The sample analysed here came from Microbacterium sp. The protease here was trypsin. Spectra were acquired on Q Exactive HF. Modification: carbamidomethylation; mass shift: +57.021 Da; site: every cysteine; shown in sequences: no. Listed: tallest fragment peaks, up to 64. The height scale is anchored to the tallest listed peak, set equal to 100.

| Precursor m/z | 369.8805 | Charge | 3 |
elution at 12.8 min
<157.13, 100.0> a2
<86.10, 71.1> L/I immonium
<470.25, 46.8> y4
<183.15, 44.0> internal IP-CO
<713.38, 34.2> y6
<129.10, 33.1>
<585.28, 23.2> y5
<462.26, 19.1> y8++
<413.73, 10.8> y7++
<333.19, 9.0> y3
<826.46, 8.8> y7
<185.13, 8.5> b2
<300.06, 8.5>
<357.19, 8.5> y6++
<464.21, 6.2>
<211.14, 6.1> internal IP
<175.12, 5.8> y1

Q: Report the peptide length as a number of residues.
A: Its length is 10 residues.

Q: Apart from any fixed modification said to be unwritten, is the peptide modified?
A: No, there is none to report.

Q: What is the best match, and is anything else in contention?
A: AIPLKDHGTR (firm)

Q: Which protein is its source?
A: histidine kinase (F6W70_06040, A0AAD3X433, Microbacterium maritypicum), residues 262 to 271 (not unique: other genes encoding it, 2).

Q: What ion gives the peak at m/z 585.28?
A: The ion y5 accounts for m/z 585.28: the last 5 residues (DHGTR), charge 1+.